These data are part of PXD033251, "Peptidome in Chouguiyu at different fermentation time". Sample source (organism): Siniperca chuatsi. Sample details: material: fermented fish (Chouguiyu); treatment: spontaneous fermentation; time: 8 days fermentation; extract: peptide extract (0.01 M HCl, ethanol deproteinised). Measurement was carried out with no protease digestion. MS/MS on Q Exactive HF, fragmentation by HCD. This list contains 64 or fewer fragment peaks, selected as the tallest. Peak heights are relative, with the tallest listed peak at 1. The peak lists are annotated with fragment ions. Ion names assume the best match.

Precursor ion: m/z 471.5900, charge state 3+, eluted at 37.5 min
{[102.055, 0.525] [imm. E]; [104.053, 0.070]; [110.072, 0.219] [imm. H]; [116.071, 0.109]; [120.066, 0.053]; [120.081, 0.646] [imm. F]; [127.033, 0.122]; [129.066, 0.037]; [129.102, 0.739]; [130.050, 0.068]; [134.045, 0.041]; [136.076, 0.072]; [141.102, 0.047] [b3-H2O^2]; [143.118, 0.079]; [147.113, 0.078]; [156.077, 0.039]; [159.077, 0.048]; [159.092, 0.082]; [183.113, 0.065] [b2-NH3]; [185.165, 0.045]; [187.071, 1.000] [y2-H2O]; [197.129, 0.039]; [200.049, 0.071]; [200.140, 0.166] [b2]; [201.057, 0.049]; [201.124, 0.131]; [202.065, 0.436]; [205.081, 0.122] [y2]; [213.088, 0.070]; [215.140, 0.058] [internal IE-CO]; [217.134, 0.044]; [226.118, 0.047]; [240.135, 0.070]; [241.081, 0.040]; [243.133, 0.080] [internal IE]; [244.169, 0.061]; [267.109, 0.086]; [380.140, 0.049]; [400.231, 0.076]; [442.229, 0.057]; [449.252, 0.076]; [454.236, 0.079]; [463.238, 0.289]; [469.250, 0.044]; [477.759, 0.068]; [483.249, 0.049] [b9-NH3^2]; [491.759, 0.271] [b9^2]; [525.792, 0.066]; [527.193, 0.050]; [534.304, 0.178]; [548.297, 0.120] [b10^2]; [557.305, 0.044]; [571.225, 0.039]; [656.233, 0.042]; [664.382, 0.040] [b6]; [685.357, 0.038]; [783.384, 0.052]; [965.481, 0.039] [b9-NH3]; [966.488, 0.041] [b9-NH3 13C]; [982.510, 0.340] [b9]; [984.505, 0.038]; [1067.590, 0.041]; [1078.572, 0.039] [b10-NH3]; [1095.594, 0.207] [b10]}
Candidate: AKVIHDNFGIIEG - strong
Formula: C64H101N17O19 | Theoretical neutral mass: 1411.7460 Da | Mass error: +1.6 ppm | Bond coverage: 5 of 12 | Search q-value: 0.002 | Precursor neutral mass: 1411.748 Da | Order not shown by the fragments: A1-K2, V3-D6, N7-G9, E12-G13